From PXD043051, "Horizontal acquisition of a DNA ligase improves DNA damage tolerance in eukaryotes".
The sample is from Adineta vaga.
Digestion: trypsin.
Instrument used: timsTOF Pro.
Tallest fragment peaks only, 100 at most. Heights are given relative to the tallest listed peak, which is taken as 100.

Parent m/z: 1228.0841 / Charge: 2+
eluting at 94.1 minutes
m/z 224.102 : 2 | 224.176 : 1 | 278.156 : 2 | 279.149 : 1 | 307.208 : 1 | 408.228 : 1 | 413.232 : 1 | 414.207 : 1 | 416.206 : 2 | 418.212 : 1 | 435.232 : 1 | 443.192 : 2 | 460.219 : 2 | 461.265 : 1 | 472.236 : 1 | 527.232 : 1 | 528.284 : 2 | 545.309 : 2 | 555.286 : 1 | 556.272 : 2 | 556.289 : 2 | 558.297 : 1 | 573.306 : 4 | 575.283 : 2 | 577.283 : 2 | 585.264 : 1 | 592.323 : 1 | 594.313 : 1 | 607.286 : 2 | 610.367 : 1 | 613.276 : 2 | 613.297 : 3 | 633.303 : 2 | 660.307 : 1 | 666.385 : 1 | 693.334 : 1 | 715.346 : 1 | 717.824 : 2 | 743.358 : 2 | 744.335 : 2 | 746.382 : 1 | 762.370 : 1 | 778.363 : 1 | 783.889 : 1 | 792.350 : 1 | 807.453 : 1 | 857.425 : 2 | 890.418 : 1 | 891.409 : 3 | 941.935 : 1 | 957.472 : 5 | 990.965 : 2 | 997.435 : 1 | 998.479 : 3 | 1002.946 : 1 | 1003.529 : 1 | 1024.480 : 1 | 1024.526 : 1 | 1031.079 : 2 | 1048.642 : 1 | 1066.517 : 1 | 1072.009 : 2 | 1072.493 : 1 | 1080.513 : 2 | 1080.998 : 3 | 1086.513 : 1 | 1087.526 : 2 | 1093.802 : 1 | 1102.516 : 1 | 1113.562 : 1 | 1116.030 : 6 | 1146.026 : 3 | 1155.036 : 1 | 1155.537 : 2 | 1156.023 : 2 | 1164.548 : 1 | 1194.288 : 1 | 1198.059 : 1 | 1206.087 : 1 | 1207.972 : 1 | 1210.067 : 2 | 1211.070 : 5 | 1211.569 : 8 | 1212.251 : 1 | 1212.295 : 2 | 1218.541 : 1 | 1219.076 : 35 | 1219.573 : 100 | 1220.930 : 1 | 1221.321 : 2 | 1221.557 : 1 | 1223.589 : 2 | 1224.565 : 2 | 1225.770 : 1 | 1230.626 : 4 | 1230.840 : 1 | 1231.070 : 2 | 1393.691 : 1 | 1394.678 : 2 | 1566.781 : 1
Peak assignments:
- y2, 278.156
- y5, 592.323
- y8, 957.472
- y9, 1086.513
- y10, 1223.589
- y12, 1393.691
- y17²⁺, 941.935
- y18²⁺, 998.479
- y19²⁺, 1072.009
- b4, 460.219
- b5, 573.306
- b8, 890.418
- b21²⁺, 1155.036
- y5-NH3, 575.283
- y11-NH3²⁺, 660.307
- y21-NH3²⁺, 1155.537
- b4-NH3, 443.192
- b5-H2O, 555.286
- b5-NH3, 556.272
- b6-NH3, 613.297
- b7-H2O, 743.358
- b7-NH3, 744.335
- b20-H2O²⁺, 1080.513
- b20-NH3²⁺, 1080.998
- b21-H2O²⁺, 1146.026
- a5, 545.309
- precursor-H2O²⁺, 1219.076
- precursor-NH3²⁺, 1219.573
Assignment: QPSFLGMETAGIHETTYNSIMK
P(correct): 99%
Chemical formula: C107H167N27O35S2
Calculated monoisotopic mass: 2454.1559 Da
Backbone bonds with an ion: 11 of 21
Residues the ladder does not order: Q1-S3, G6-E8, T9-A10, G11-I12, T15-Y17, N18-I20